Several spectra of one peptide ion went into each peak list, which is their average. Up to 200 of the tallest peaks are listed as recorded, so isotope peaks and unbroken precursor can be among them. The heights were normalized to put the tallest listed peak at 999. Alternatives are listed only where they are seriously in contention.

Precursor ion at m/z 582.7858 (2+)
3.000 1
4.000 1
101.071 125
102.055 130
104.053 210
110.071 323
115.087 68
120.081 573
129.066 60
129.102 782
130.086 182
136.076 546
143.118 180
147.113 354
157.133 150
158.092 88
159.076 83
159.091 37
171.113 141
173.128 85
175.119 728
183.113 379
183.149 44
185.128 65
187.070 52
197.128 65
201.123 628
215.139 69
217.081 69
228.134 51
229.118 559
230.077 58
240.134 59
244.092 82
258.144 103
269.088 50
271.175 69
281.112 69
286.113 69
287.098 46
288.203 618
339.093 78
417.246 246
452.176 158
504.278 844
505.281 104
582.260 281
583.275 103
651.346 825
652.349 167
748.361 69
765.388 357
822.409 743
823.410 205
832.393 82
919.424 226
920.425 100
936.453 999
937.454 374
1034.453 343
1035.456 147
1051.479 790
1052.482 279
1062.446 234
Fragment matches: 175.119 -> y1 +R, 288.203 -> y2 +L, 417.246 -> y3 +E, 504.278 -> y4 +S, 651.346 -> y5 +F, 765.388 -> y6 +N, 822.409 -> y7 +G, 936.453 -> y8 +N, 1051.479 -> y9 +D, 229.118 -> b2 +LD, 158.092 -> y1-NH3, 271.175 -> y2-NH3, 748.361 -> y6-NH3, 919.424 -> y8-NH3, 1034.453 -> y9-NH3, 201.123 -> a2, 217.081 -> int SE, 230.077 -> int DN, 286.113 -> int NGN, 287.098 -> int DNG, 102.055 -> imm E, 120.081 -> imm F, 505.281 -> y4 13C, 652.349 -> y5 13C, 823.410 -> y7 13C, 920.425 -> y8-NH3 13C, 937.454 -> y8 13C, 1035.456 -> y9-NH3 13C, 1052.482 -> y9 13C
Best hit: LDNGNFSELR - secure
Theoretical neutral mass: 1163.5571 Da; Explained intensity: 66%; Bonds covered: 9 of 9; From protein: Putative xanthine dehydrogenase FAD-binding subunit XdhB (xdhB, Q46800); Residues whose order the peaks leave open: none

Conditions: Sample origin: Escherichia coli. MS/MS fragmentation: HCD.